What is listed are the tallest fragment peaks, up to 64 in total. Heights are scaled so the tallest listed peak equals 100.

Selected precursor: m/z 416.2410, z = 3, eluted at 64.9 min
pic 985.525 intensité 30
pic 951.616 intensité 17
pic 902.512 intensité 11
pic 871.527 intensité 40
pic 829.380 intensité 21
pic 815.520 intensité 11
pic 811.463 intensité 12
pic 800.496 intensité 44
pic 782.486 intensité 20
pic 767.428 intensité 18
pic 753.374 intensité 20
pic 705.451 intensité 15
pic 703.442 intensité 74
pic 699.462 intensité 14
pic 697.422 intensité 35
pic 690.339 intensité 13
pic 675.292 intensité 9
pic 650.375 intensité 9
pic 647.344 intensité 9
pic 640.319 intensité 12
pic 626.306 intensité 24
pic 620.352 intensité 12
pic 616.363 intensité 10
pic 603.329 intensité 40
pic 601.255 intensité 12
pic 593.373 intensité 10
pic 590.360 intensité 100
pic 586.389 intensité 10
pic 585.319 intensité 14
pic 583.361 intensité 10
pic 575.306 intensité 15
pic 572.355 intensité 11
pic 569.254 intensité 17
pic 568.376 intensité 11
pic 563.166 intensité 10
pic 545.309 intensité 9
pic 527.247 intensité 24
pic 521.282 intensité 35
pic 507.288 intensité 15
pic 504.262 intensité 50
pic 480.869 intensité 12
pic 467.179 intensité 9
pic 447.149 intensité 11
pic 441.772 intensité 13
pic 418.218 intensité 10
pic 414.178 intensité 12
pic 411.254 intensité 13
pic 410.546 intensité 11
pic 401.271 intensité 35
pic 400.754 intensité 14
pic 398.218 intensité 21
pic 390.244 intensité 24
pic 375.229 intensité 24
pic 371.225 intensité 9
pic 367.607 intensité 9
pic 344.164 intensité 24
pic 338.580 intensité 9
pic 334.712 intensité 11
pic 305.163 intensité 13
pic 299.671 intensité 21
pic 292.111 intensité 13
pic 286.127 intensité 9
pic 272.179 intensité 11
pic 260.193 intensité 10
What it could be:
* LFDAPLSISKR, probability 0.99
Mods: none; Molecular formula: C57H95N15O16; Theoretical neutral mass: 1245.7081 Da; Precursor mass error: -5.6 ppm; Intensity explained: 27%; Bond coverage: 5 of 10; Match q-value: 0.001; Neutral mass: 1245.701 Da
Peaks accounted for: y3 (390.24), y7^2 (400.75), y5-18 (572.36), y5 (590.36), y6 (703.44), y7-18 (782.49), y7 (800.50), y8 (871.53)

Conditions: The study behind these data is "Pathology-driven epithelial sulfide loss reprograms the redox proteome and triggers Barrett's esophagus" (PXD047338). Organism of origin: Homo sapiens. Recorded for this sample: material: esophageal biopsy. Enzymatic digestion was performed using trypsin. The measurements were made on timsTOF Pro 2.